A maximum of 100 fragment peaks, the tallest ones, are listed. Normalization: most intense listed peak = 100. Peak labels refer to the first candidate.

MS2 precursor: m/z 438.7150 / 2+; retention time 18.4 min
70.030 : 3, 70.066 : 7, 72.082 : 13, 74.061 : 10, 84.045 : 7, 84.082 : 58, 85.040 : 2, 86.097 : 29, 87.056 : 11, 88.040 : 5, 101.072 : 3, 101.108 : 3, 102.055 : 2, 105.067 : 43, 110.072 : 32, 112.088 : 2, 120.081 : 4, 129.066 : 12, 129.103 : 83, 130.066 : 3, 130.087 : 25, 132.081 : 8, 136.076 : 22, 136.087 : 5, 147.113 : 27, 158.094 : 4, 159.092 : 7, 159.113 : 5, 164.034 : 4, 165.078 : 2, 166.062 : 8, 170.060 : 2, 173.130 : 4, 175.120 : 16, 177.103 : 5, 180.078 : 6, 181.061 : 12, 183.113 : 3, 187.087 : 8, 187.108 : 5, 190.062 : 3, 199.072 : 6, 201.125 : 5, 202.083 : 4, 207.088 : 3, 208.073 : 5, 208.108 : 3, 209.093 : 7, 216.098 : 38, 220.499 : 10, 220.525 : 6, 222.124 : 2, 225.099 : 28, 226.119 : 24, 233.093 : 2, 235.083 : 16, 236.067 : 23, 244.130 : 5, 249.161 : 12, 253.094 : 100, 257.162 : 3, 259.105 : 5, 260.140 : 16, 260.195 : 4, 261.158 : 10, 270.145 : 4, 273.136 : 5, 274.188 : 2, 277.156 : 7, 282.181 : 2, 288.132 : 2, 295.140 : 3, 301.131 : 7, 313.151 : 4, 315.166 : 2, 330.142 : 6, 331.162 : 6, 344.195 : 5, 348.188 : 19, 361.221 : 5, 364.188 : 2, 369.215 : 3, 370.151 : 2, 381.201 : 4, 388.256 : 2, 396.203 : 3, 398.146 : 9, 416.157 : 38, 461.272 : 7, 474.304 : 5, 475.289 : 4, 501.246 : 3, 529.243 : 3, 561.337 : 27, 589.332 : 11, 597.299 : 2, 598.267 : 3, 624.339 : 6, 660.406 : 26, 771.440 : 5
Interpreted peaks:
  84.082 imm. K-NH3
  86.097 imm. L/I
  87.056 imm. N
  88.040 a1
  101.108 imm. K
  110.072 imm. H
  129.103 y1-H2O
  130.087 y1-NH3
  136.076 imm. Y
  147.113 y1
  225.099 a2
  235.083 b2-H2O
  244.130 y2-NH3
  253.094 b2
  261.158 y2
  315.166 int. LSN
  331.162 y3-NH3
  348.188 y3
  364.188 int. YLS
  381.201 y6++
  398.146 b3-H2O
  416.157 b3
  461.272 y4
  501.246 a4
  529.243 b4
  598.267 b5-H2O
  624.339 y5
Peptide matches:
#1 DHYLSNK, probability 99%
Precursor error: +2.0 ppm; Bond coverage: 6 of 6; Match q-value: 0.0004; Protein match: Serine/threonine protein kinase VPS15, putative (PF3D7_0823000, Q8IB64); Precursor neutral mass: 875.415 Da; Peptide ends: one end was not made by the enzyme; Residues whose order the peaks leave open: none

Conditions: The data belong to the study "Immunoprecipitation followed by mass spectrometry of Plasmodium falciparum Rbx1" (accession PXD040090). The sample was sourced from Plasmodium falciparum 3D7. Interaction partners of the Plasmodium falciparum RING-box protein Rbx1 were identified by Myc-Trap immunoprecipitation from parasites episomally expressing myc-tagged PfRbx1. Wild type D10 parasites processed the same way served as the control, with three experiments each. Conditions of this sample: treatment: Myc-Trap immunoprecipitation; extract: anti-Myc immunoprecipitate eluate. Proteins were proteolysed with trypsin. Peptides were fragmented with HCD and the spectra were recorded on Q Exactive HF.